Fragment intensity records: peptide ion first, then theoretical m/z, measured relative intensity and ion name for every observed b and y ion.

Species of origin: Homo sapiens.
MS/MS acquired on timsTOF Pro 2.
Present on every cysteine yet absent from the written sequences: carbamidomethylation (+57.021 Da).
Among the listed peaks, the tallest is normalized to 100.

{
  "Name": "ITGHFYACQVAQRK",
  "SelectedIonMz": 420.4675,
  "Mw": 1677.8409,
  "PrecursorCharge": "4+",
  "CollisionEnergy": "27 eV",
  "peakList": {"301.193": [57, "y5^2"], "303.214": [67, "y2"], "409.219": [57, "b4"], "431.272": [35, "y3"], "445.237": [71, "y7^2"], "480.756": [55, "y8^2"], "502.310": [100, "y4"], "556.288": [29, "b5"], "562.287": [90, "y9^2"], "601.378": [50, "y5"], "635.822": [83, "y10^2"], "729.437": [78, "y6"], "790.388": [17, "b7"], "889.467": [28, "y7"], "960.504": [35, "y8"]}
}

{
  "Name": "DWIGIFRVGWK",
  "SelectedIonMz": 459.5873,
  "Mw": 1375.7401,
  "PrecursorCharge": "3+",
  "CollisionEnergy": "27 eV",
  "peakList": {"302.114": [62, "b2"], "390.214": [100, "y3"], "396.729": [90, "y6^2"], "481.782": [94, "y8^2"], "538.324": [91, "y9^2"], "645.383": [17, "y5"], "792.452": [94, "y6"], "905.536": [24, "y7"], "962.557": [72, "y8"]}
}

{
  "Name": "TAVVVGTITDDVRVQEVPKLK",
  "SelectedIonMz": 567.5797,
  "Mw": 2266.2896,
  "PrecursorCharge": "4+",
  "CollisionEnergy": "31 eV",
  "peakList": {"260.197": [42, "y2"], "272.160": [61, "b3"], "371.229": [45, "b4"], "470.297": [62, "b5"], "485.345": [48, "y4"], "527.319": [32, "b6"], "548.846": [33, "y9^2"], "584.413": [33, "y5"], "598.380": [89, "y10^2"], "628.366": [76, "b7"], "655.893": [64, "y11^2"], "713.407": [55, "y12^2"], "713.456": [18, "y6"], "713.899": [46, "b14^2"], "763.930": [100, "y13^2"], "820.473": [43, "y14^2"], "842.498": [26, "b9"], "870.996": [36, "y15^2"], "899.507": [31, "y16^2"], "949.041": [28, "y17^2"], "957.525": [16, "b10"], "1195.752": [4, "y10"]}
}

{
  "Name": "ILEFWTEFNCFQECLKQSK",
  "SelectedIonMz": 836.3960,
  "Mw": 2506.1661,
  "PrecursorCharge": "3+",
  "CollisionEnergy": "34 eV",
  "peakList": {"227.175": [39, "b2"], "356.218": [54, "b3"], "503.286": [50, "b4"], "510.761": [65, "y8^2"], "689.366": [37, "b5"], "721.332": [59, "y11^2"], "763.413": [48, "y6"], "790.413": [43, "b6"], "794.866": [71, "y12^2"], "859.387": [38, "y13^2"], "909.911": [36, "y14^2"], "919.456": [17, "b7"], "1002.951": [100, "y15^2"], "1020.514": [18, "y8"], "1066.524": [41, "b8"], "1076.485": [60, "y16^2"], "1141.006": [54, "y17^2"], "1197.548": [19, "y18^2"]}
}

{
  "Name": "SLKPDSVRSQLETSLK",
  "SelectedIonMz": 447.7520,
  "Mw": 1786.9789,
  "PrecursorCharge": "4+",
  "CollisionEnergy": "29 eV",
  "peakList": {"260.197": [100, "y2"], "347.229": [88, "y3"], "448.277": [80, "y4"], "541.298": [76, "b5"], "577.319": [86, "y5"], "628.330": [67, "b6"], "721.386": [9, "b13^2"], "970.532": [65, "b9"]}
}

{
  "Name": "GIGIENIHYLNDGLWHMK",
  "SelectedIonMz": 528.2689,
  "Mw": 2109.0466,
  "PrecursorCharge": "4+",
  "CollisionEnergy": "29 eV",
  "peakList": {"278.153": [48, "y2"], "357.691": [20, "y5^2"], "386.202": [71, "y6^2"], "415.212": [66, "y3"], "470.261": [58, "b5"], "601.292": [49, "y4"], "707.340": [52, "y11^2"], "714.376": [48, "y5"], "755.388": [49, "b14^2"], "763.882": [54, "y12^2"], "771.397": [49, "y6"], "820.904": [34, "y13^2"], "885.425": [88, "y14^2"], "886.424": [100, "y7"], "1000.467": [31, "y8"], "1110.594": [28, "b10"], "1113.551": [28, "y9"], "1276.614": [66, "y10"], "1526.757": [10, "y12"]}
}